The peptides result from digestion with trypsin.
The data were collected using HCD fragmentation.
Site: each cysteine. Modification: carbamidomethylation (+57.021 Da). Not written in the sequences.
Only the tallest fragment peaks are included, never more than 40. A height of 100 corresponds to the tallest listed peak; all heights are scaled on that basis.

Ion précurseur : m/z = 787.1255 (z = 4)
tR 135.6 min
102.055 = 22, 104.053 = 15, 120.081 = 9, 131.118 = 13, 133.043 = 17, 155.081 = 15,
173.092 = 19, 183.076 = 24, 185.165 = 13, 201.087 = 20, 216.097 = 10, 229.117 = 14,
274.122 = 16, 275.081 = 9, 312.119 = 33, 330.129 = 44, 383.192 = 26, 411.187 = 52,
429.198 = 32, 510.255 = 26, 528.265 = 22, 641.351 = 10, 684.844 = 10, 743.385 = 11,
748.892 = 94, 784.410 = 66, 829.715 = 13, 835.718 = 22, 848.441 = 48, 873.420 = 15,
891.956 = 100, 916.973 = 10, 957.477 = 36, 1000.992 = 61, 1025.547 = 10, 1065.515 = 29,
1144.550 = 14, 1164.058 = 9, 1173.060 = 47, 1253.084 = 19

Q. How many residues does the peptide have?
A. Residues: 28.

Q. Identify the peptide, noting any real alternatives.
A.
  EAEVVLCGGTESMSQAPYCVRNVRFGTK [0.99]

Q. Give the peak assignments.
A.
102.055	a1
104.053	imm(M)
120.081	imm(F)
133.043	imm(C(cam))
173.092	a2
183.076	b2-H2O
201.087	b2
216.097	internal SQ
229.117	internal EV
274.122	internal LC
275.081	internal CGG
312.119	b3-H2O
330.129	b3
411.187	b4-H2O
429.198	b4
510.255	b5-H2O
528.265	b5
641.351	b6
748.892	y12 2+
784.410	y13 2+
835.718	y22 3+
848.441	y14 2+
873.420	y23 3+
891.956	y15 2+
957.477	y16 2+
1000.992	y17 2+
1065.515	y18 2+
1144.550	y20 2+
1164.058	y21-H2O 2+
1173.060	y21 2+
1253.084	y22 2+